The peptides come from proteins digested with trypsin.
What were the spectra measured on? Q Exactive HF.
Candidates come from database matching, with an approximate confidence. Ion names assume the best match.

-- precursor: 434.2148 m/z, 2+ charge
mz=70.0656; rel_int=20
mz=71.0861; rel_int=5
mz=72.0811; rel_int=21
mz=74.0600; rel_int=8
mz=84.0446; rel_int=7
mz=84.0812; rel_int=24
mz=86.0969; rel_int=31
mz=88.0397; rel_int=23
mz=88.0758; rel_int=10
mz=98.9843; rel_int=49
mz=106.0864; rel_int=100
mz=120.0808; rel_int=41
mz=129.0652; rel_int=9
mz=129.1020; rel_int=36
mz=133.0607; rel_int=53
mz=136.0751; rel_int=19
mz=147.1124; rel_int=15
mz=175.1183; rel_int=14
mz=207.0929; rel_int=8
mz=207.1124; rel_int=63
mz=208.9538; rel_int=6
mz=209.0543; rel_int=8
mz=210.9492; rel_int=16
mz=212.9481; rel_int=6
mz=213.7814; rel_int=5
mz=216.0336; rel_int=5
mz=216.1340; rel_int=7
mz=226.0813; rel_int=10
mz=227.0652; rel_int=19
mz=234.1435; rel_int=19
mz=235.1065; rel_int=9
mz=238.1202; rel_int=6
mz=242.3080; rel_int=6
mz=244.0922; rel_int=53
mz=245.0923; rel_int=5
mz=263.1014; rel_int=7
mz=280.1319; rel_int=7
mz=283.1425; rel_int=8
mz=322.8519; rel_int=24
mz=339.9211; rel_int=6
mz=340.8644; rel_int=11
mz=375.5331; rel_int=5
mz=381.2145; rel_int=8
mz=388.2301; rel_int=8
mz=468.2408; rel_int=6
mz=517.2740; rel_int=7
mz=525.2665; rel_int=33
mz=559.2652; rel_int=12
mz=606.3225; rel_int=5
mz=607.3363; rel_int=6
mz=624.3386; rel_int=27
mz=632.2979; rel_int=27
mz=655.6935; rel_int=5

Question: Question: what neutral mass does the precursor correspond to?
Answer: Evaluating 2 × (m/z − 1.00728) gives 866.415 Da.

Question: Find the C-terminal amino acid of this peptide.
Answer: K, lysine.

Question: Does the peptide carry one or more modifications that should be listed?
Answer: None to report.

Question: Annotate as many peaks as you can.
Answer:
147.1124,y1 +K
234.1435,y2 +S
381.2145,y3 +F
468.2408,y4 +S
525.2665,y5 +G
624.3386,y6 +V
244.0922,b2 +DQ
129.1020,y1-H2O
216.1340,y2-H2O
606.3225,y6-H2O
226.0813,b2-H2O
227.0652,b2-NH3
88.0397,a1
72.0811,imm V
84.0446,imm Q-NH3
84.0812,imm K-NH3
120.0808,imm F

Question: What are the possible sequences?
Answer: {"DQVGSFSK": "almost certain, 99%"}